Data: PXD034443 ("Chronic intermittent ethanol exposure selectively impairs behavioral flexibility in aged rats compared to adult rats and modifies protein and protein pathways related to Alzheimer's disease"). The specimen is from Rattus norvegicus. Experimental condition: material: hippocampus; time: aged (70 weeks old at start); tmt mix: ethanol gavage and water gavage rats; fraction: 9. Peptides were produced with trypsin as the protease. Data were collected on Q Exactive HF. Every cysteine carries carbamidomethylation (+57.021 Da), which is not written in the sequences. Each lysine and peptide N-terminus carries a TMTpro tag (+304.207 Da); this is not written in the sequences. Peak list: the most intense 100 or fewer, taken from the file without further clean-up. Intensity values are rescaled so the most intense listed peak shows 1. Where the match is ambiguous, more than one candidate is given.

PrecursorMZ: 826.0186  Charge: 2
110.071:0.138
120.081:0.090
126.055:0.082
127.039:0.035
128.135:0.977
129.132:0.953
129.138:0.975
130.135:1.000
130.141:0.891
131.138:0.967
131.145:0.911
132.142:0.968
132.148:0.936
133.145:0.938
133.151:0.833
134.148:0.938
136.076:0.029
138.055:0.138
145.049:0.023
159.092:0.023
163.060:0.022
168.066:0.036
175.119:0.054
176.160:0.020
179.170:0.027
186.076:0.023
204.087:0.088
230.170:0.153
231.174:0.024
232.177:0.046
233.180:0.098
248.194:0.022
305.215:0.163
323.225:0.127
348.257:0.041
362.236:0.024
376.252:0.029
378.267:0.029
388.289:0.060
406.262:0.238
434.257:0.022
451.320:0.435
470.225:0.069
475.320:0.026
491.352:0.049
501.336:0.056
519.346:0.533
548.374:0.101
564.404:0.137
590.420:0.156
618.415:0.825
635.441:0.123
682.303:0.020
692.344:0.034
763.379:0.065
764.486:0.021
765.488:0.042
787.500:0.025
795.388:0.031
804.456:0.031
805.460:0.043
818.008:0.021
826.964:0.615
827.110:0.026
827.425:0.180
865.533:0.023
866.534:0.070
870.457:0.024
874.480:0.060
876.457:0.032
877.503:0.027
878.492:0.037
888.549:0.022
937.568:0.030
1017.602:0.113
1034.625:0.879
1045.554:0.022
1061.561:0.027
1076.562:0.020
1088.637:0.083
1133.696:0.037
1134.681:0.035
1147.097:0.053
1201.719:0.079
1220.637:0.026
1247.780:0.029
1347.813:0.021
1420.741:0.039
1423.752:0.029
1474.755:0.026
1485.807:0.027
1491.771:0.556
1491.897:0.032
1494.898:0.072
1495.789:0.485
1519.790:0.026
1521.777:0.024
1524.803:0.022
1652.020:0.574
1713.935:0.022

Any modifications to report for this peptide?
No modification to report.

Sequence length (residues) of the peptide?
10 residues.

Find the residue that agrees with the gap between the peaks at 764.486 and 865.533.
The residue mass of threonine (T) is 101.048, which matches the gap of 101.047.

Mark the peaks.
tag reporter (128.135), tag reporter (129.132), tag reporter (129.138), tag reporter (130.135), tag reporter (130.141), tag reporter (131.138), tag reporter (131.145), tag reporter (132.142), tag reporter (132.148), tag reporter (133.145), tag reporter (133.151), tag reporter (134.148), cleaved tag (305.215), a1 (378.267), b1 (406.262), y1 (451.320), int(PATEA) (470.225), a2 (491.352), b2-H2O (501.336), b2 (519.346), y2 (564.404), a3 (590.420), b3 (618.415), y3 (635.441), y4 (764.486), y5 (865.533)

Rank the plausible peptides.
TLVPATEAIK, confident